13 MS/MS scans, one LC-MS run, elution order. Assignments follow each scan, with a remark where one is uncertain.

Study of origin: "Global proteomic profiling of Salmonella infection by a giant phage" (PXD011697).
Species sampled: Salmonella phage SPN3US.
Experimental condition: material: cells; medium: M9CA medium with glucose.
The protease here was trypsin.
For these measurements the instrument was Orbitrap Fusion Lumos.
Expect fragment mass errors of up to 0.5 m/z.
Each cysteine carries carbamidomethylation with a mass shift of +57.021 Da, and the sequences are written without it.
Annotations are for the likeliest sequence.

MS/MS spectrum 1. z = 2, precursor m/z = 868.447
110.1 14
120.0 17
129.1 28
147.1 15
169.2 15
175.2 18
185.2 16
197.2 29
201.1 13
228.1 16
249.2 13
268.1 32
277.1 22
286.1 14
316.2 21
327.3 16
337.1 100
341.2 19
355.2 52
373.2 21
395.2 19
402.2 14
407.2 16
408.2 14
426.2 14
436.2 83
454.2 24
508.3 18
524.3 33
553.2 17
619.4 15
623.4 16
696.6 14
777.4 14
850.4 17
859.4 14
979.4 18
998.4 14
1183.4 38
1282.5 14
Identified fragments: 147.1 -> y1 | 619.4 -> y6 | 777.4 -> y8 | 979.4 -> y10 | 1183.4 -> y12 | 1282.5 -> y13 | 197.2 -> b2 | 268.1 -> b3 | 355.2 -> b4 | 454.2 -> b5 | 553.2 -> b6 | 129.1 -> y1-H2O | 337.1 -> b4-H2O | 436.2 -> b5-H2O | 169.2 -> a2 | 327.3 -> a4 | 426.2 -> a5 | 859.4 -> p-H2O²⁺ | 120.0 -> imm F
Top candidate: [Delta:H(2)C(2)]-LGASVVGFSDSANTSLGK (prob. 90%)
Backbone bonds with an ion: 9 of 17; Neutral mass: 1734.879 Da

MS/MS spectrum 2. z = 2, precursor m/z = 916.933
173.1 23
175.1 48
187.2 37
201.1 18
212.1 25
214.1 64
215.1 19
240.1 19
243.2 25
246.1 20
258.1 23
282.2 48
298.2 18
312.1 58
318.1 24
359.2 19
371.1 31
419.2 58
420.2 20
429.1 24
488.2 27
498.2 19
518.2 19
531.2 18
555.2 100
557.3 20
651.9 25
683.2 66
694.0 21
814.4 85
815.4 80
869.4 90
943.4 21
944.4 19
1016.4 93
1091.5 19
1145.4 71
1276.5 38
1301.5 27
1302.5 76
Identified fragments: 175.1 -> y1 | 419.2 -> y3 | 518.2 -> y4 | 944.4 -> y8 | 1091.5 -> y9 | 1302.5 -> y11 | 651.9 -> y11²⁺ | 214.1 -> b2 | 531.2 -> b5 | 420.2 -> y3 iso1
Top candidate: VNMGEPNFEPAQ[Deamidated]VPFR (prob. 70%); else VNMGEPN[Deamidated]FEPAQVPFR (prob. 25%)
Neutral mass: 1831.851 Da

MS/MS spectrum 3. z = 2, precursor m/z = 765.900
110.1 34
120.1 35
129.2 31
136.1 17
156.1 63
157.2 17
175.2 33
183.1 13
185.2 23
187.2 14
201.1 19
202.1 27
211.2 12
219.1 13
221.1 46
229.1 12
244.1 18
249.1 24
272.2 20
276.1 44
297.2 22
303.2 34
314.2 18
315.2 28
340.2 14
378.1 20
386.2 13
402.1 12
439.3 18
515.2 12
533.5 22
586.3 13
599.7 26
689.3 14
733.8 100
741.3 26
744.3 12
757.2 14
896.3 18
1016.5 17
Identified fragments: 156.1 -> y1 | 303.2 -> y2 | 402.1 -> y3 | 741.3 -> y6 | 202.1 -> b2 | 315.2 -> b3 | 386.2 -> b4 | 297.2 -> b3-H2O | 515.2 -> b5 or y4 | 1016.5 -> b9 or y8 | 757.2 -> p-H2O²⁺ | 110.1 -> imm H | 120.1 -> imm F
Top candidate: NSIAEFKPEIVFH (prob. 99%)
Backbone bonds with an ion: 7 of 12; Neutral mass: 1529.785 Da

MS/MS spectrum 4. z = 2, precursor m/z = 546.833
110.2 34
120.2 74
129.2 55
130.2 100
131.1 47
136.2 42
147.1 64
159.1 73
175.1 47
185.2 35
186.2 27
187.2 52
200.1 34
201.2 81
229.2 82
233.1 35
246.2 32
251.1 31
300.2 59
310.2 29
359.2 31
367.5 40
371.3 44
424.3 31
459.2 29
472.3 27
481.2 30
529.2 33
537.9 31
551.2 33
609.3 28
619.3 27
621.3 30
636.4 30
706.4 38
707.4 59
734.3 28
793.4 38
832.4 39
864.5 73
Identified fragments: 147.1 -> y1 | 246.2 -> y2 | 359.2 -> y3 | 472.3 -> y4 | 609.3 -> y5 | 793.4 -> y7 | 864.5 -> y8 | 229.2 -> b2 | 300.2 -> b3 | 371.3 -> b4 | 621.3 -> b6 | 734.3 -> b7 | 130.2 -> a1 | 201.2 -> a2 | 537.9 -> p-H2O²⁺ | 110.2 -> imm H
Top candidate: [Delta:H(2)C(2)]-MAAALHILVK (prob. 50%)
Neutral mass: 1091.651 Da

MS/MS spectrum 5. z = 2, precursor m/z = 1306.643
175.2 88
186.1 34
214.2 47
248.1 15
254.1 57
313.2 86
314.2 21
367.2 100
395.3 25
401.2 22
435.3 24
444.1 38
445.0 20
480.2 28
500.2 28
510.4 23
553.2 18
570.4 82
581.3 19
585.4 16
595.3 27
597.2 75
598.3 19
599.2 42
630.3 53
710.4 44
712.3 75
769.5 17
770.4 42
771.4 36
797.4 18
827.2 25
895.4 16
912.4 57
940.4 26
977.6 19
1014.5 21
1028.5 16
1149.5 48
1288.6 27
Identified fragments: 175.2 -> y1 | 570.4 -> y5 | 770.4 -> y7 | 1014.5 -> y9 | 1028.5 -> y19²⁺ | 214.2 -> b2 | 313.2 -> b3 | 444.1 -> b4 | 712.3 -> b7-NH3 | 1149.5 -> b11-NH3 | 186.1 -> a2
Top candidate: NVVMITAQN[Deamidated]HGFAVDEDSLPANLR (prob. 55%); else NVVMITAQ[Deamidated]NHGFAVDEDSLPANLR (prob. 25%)
Neutral mass: 2611.271 Da

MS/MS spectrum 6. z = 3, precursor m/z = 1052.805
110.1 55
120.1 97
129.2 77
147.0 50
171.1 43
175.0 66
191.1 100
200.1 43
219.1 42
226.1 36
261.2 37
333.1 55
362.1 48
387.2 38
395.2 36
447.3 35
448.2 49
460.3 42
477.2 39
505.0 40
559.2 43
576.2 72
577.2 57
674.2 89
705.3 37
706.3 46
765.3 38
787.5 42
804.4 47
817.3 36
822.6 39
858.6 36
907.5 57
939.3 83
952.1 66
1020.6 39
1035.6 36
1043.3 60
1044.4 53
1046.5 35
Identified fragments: 147.0 -> y1 | 448.2 -> y4 | 577.2 -> y5 | 706.3 -> y6 | 858.6 -> y17²⁺ | 219.1 -> b2 | 576.2 -> b7 | 705.3 -> b8-H2O | 804.4 -> b9-H2O | 191.1 -> a2 | 333.1 -> y3 or b4 | 1046.5 -> p-H2O³⁺ | 110.1 -> imm H | 120.1 -> imm F
Top candidate: AFGGGADFVMLGGM[Oxidation]LAGHEESGGSVVEEN[Deamidated]GEK via the M+1 peak (prob. 90%)
Backbone bonds with an ion: 7 of 31; Neutral mass: 3155.393 Da (M+1 peak)

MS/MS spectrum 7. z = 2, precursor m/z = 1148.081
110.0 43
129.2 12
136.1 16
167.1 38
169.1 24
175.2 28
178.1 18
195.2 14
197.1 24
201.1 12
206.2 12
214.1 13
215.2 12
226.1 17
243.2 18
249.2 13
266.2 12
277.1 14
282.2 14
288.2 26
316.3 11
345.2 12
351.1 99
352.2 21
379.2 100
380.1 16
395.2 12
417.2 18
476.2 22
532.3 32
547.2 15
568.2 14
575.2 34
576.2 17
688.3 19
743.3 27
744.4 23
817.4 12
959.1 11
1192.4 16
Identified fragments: 175.2 -> y1 | 288.2 -> y2 | 417.2 -> y3 | 532.3 -> y4 | 744.4 -> y6 | 1192.4 -> y10 | 959.1 -> y17²⁺ | 379.2 -> b4 | 476.2 -> b5 | 575.2 -> b6 | 688.3 -> b7 | 817.4 -> b8 | 167.1 -> b2-H2O | 214.1 -> a3 | 351.1 -> a4 | 547.2 -> a6 | 110.0 -> imm H | 380.1 -> b4 iso1 | 576.2 -> b6 iso1
Top candidate: LAGHPVIESQAGFEDLVN[Deamidated]ELR (prob. 98%)
Backbone bonds with an ion: 11 of 20; Neutral mass: 2294.147 Da

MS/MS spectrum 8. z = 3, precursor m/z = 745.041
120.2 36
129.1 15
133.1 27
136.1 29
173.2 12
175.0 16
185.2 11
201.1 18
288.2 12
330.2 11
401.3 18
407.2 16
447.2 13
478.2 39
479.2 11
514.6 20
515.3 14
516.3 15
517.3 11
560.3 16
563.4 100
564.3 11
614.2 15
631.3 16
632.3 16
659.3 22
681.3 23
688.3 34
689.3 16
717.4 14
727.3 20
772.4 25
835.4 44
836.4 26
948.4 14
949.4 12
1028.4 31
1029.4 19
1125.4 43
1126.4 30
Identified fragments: 175.0 -> y1 | 288.2 -> y2 | 401.3 -> y3 | 201.1 -> y3²⁺ | 516.3 -> y4 | 631.3 -> y5 | 1028.4 -> y9 | 514.6 -> y9²⁺ | 1125.4 -> y10 | 563.4 -> y10²⁺ | 407.2 -> b3 | 478.2 -> b4 | 688.3 -> b6 | 835.4 -> b7 | 948.4 -> b8 | 614.2 -> y5-NH3 | 120.2 -> imm F | 479.2 -> b4 iso1 | 689.3 -> b6 iso1 | 836.4 -> b7 iso1 | 1029.4 -> y9 iso1 | 1126.4 -> y10 iso1
Top candidate: [Acetyl]-HNIAPIFICPPNADDDLLR (prob. 85%)
Backbone bonds with an ion: 12 of 18; Neutral mass: 2232.101 Da

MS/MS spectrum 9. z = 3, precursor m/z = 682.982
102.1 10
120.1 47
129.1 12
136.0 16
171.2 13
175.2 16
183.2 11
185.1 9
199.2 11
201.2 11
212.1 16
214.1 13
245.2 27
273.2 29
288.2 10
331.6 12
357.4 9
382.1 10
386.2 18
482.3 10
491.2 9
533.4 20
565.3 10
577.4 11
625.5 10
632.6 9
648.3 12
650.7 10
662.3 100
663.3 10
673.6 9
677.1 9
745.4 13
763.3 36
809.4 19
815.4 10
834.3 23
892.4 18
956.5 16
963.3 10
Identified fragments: 175.2 -> y1 | 288.2 -> y2 | 565.3 -> y4 | 662.3 -> y5 | 331.6 -> y5²⁺ | 809.4 -> y6 | 956.5 -> y7 | 533.4 -> b4 | 648.3 -> b5 | 763.3 -> b6 | 834.3 -> b7 | 963.3 -> b8 | 482.3 -> b8²⁺ | 745.4 -> b6-H2O | 677.1 -> p-H2O³⁺ | 120.1 -> imm F | 136.0 -> imm Y | 663.3 -> y5 iso1
Top candidate: [Acetyl]-VFIMDDAEQFM[Oxidation]PNYLR (prob. 85%)
Backbone bonds with an ion: 11 of 15; Neutral mass: 2045.924 Da

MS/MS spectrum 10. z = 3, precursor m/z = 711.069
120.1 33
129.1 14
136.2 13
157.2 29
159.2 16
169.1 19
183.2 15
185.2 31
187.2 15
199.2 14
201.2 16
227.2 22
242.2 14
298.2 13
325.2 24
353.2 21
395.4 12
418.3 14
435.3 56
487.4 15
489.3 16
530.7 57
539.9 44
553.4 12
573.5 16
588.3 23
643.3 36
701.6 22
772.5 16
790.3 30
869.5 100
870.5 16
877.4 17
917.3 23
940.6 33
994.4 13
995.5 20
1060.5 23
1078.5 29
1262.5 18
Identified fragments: 418.3 -> y4 | 489.3 -> y5 | 588.3 -> y6 | 701.6 -> y7 | 772.5 -> y8 | 869.5 -> y9 | 435.3 -> y9²⁺ | 940.6 -> y10 | 643.3 -> b5 | 790.3 -> b6 | 877.4 -> b7 | 1078.5 -> b9 | 539.9 -> b9²⁺ | 1262.5 -> b11 | 129.1 -> y1-H2O | 1060.5 -> b9-H2O | 242.2 -> y2-H2O or a2 | 120.1 -> imm F | 870.5 -> y9 iso1
Top candidate: [Delta:H(2)C(2)]-SRPYLFSNSLAPAIVAASIK (prob. 55%); else [Delta:H(2)C(2)]-SRPYLFSNSLAPAIVAASLK (prob. 25%)
Neutral mass: 2130.185 Da

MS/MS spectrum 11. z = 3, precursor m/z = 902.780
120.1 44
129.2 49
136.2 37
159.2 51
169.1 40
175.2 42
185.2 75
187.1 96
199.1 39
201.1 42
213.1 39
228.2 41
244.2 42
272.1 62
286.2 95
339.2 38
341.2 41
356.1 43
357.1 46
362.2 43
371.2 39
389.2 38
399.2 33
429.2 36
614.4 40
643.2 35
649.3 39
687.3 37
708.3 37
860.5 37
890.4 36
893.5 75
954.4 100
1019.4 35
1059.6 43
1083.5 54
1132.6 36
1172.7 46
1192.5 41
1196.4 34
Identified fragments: no ion series assigned
Top candidate: none found
Neutral mass: 2705.318 Da

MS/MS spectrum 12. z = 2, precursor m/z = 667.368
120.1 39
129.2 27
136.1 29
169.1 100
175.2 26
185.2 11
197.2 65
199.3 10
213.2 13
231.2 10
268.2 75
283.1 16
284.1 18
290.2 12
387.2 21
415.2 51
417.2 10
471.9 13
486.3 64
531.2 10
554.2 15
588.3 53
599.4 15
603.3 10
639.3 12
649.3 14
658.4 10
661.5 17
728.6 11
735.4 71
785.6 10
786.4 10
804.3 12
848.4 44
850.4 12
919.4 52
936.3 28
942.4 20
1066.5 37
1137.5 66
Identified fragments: 175.2 -> y1 | 290.2 -> y2 | 531.2 -> y4 | 588.3 -> y5 | 735.4 -> y6 | 848.4 -> y7 | 919.4 -> y8 | 1066.5 -> y9 | 1137.5 -> y10 | 197.2 -> b2 | 268.2 -> b3 | 415.2 -> b4 | 486.3 -> b5 | 599.4 -> b6 | 169.1 -> a2 | 387.2 -> a4 | 658.4 -> p-H2O²⁺ | 120.1 -> imm F
Top candidate: [Delta:H(2)C(2)]-AVAFALFGLQDR (prob. 90%)
Backbone bonds with an ion: 9 of 11; Neutral mass: 1332.721 Da

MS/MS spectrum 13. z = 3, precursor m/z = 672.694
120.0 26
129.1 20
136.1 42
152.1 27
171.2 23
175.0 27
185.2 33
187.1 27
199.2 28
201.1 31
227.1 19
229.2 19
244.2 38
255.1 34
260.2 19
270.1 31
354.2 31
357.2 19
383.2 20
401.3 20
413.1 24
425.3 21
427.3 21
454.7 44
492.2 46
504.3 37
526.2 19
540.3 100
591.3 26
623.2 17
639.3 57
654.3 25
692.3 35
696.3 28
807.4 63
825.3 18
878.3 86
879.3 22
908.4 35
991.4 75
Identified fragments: 175.0 -> y1 | 492.2 -> y4 | 591.3 -> y5 | 692.3 -> y6 | 807.4 -> y7 | 878.3 -> y8 | 991.4 -> y9 | 255.1 -> b2 | 354.2 -> b3 | 425.3 -> b4 | 540.3 -> b5 | 639.3 -> b6 | 696.3 -> b7 | 825.3 -> b8 | 413.1 -> b8²⁺ | 270.1 -> y2-H2O | 908.4 -> b9-H2O | 454.7 -> b9-H2O²⁺ | 504.3 -> b10-H2O²⁺ | 227.1 -> a2 | 654.3 -> b13-H2O²⁺ or b13-NH3²⁺ | 120.0 -> imm F | 879.3 -> y8 iso1
Top candidate: [Delta:H(2)C(2)]-IDVADVGETVLADTVGFIR (prob. 85%)
Backbone bonds with an ion: 14 of 18; Neutral mass: 2015.060 Da